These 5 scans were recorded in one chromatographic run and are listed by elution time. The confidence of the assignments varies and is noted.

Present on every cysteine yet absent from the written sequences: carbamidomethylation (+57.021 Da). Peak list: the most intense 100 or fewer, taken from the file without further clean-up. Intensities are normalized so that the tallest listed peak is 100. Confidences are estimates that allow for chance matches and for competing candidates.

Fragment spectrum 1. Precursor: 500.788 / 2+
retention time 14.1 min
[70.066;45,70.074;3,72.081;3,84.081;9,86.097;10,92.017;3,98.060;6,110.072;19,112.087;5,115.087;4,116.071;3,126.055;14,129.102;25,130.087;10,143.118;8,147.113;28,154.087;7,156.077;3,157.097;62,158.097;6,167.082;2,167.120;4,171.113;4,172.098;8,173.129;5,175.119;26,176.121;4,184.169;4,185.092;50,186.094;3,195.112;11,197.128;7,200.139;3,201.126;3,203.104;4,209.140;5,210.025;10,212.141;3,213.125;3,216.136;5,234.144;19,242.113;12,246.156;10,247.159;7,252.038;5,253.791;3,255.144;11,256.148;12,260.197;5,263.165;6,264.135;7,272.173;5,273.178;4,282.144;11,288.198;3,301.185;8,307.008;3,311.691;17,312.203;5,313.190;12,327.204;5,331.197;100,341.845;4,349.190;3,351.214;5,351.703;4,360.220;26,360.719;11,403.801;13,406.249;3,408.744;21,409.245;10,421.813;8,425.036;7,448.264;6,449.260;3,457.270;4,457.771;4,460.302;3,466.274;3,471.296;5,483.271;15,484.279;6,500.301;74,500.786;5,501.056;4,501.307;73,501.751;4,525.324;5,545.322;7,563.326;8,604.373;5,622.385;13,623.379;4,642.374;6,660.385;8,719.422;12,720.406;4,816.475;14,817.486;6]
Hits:
1. SPPPPPPRR - 0.95
Formula: C45H73N15O11
Theoretical neutral mass: 999.5614 Da
Order taken from the database: P6-R8
Peaks accounted for:
70.066 immonium P
112.087 immonium R-NH3
157.097 a2
167.082 b2-H2O
175.119 y1
176.121 y1 iso1
185.092 b2
186.094 b2 iso1
263.165 y4++
264.135 b3-H2O
282.144 b3
311.691 y5++
351.214 int PPR
351.703 y6-NH3++
360.220 y6++
360.719 y6++ iso1
408.744 y7++
409.245 y7++ iso1
448.264 int PPPR
457.270 y8++
457.771 y8++ iso1
500.786 parent++
525.324 y4
545.322 int PPPPR
622.385 y5
642.374 int PPPPPR
719.422 y6
816.475 y7

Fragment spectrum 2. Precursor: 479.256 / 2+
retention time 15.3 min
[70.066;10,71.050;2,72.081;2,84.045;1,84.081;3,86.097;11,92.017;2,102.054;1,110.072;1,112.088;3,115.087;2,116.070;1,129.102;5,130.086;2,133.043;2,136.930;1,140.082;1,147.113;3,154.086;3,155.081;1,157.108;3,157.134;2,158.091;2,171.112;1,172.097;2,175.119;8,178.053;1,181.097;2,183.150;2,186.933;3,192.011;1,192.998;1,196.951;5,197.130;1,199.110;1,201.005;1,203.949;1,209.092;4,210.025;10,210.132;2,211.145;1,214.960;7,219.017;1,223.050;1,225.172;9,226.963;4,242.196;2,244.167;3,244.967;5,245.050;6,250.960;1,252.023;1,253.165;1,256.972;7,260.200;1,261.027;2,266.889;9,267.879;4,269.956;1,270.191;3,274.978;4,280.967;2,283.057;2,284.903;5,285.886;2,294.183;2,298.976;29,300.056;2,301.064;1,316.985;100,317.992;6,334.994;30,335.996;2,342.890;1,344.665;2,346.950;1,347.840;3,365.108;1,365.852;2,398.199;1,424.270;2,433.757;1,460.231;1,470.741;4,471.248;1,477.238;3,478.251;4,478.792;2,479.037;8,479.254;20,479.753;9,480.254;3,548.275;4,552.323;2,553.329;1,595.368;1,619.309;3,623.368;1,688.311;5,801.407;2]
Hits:
1. RLPGQACR - 0.90
Formula: C38H68N16O11S
Theoretical neutral mass: 956.4974 Da
Order taken from the database: P3-G4
Peaks accounted for:
70.066 immonium P
84.045 immonium Q-NH3
86.097 immonium L/I
112.088 immonium R-NH3
133.043 immonium C(cam)
157.108 y1-H2O
158.091 y1-NH3
175.119 y1
242.196 a2
253.165 b2-NH3
270.191 b2
344.665 y6++
424.270 b4
470.741 parent-NH3++
479.254 parent++
479.753 parent++ iso1
480.254 parent++ iso2
552.323 b5
553.329 b5 iso1
595.368 a6
623.368 b6
688.311 y6
801.407 y7

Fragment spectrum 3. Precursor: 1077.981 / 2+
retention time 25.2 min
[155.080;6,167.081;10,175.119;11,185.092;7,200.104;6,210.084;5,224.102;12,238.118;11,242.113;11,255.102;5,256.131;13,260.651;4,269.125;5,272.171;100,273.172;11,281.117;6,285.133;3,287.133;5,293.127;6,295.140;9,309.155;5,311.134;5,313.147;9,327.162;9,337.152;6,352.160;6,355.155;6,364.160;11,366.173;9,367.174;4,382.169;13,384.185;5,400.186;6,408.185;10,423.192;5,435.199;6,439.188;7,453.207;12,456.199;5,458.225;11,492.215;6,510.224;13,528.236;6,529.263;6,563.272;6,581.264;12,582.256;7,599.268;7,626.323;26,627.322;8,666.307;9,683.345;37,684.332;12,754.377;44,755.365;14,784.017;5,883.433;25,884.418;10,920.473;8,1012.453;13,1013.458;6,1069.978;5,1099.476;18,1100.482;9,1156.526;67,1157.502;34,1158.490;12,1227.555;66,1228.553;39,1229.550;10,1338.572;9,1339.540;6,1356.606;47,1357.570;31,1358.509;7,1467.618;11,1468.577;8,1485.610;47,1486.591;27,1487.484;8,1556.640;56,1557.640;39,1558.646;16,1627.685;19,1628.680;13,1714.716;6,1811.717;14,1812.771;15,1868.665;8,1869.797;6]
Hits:
1. GAASGPSAAEEAGSEEAGPAGEPR - 0.99
Formula: C86H135N27O38
Theoretical neutral mass: 2153.9461 Da
Order taken from the database: G1-A3, G5-P6, G21-E22
Peaks accounted for:
155.080 int GP
167.081 int PS-H2O
175.119 y1
185.092 int PS
200.104 b3
224.102 int SGP-H2O
242.113 int SGP
269.125 b4-H2O
272.171 y2
273.172 y2 iso1
287.133 b4
313.147 int ASGP
384.185 y3-NH3
423.192 b6-H2O
458.225 y4
510.224 b7-H2O
528.236 b7
529.263 y5
581.264 b8-H2O
599.268 b8
626.323 y6
627.322 y6 iso1
666.307 y7-NH3
683.345 y7
754.377 y8
883.433 y9
1012.453 y10
1013.458 y10 iso1
1099.476 y11
1100.482 y11 iso1
1156.526 y12
1227.555 y13
1228.553 y13 iso1
1229.550 y13 iso2
1338.572 y14-H2O
1356.606 y14
1467.618 y15-H2O
1485.610 y15
1627.685 y17
1628.680 y17 iso1
1714.716 y18

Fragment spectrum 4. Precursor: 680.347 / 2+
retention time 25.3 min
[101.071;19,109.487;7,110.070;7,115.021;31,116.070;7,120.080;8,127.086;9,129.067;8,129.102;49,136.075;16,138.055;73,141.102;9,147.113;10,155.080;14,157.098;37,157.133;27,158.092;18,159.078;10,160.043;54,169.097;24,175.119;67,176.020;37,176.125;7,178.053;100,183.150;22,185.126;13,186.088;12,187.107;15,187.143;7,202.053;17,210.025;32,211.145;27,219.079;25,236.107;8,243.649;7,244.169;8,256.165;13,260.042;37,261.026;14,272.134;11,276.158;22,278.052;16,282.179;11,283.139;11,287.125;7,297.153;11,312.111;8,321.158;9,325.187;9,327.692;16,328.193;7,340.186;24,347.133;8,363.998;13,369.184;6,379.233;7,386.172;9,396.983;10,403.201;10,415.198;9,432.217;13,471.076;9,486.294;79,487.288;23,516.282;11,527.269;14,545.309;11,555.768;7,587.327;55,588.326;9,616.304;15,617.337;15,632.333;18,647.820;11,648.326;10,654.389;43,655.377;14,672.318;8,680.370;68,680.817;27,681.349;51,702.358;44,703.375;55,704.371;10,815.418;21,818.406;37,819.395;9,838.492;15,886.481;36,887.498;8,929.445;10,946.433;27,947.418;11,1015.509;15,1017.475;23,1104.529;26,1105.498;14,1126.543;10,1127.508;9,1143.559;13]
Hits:
1. GVVSAQDASLQER - 0.99
Formula: C55H94N18O22
Theoretical neutral mass: 1358.6790 Da
Order taken from the database: G1-V2, S4-Q6, Q11-E12
Peaks accounted for:
101.071 immonium Q
129.102 a2
157.098 b2
158.092 y1-NH3
175.119 y1
256.165 b3
325.187 b4-H2O
415.198 y3-NH3
432.217 y3
545.309 y4
632.333 y5
703.375 y6
818.406 y7
929.445 y8-NH3
1104.529 y10

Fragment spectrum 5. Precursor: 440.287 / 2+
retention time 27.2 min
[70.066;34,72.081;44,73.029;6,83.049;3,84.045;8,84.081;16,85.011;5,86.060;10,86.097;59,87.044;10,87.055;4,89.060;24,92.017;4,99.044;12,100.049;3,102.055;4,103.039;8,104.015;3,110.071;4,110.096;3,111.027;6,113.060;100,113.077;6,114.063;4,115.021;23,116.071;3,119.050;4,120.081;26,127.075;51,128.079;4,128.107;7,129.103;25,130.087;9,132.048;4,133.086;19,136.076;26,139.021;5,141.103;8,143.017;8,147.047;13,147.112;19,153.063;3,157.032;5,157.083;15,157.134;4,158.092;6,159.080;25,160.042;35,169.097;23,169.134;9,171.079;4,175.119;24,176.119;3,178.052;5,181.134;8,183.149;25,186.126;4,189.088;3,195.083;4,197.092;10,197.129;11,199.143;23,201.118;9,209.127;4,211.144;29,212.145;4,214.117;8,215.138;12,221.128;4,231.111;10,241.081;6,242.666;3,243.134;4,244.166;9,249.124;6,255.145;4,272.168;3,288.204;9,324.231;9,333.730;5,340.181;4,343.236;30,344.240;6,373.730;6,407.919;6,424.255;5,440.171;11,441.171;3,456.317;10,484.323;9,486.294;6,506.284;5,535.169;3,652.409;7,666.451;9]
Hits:
1. VNPILPVK - 0.80
2. another sequence or form - 0.20
Peaks accounted for:
70.066 immonium P
72.081 immonium V
84.081 immonium K-NH3
86.097 immonium L/I
87.055 immonium N
129.103 y1-H2O
130.087 y1-NH3
147.112 y1
186.126 a2
197.092 b2-NH3
214.117 b2
333.730 y6++
343.236 y3
344.240 y3 iso1
424.255 b4
456.317 y4
666.451 y6

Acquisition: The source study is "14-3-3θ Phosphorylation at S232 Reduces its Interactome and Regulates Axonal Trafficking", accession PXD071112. Sample from Mus musculus. The sample: material: cerebral cortex; genotype: 14-3-3θ S232A knock-in; sex: male; time: 3 months of age; extract: anti-14-3-3θ immunoprecipitation. Digestion protease: trypsin. Recorded with HCD fragmentation (instrument: LTQ Orbitrap Velos).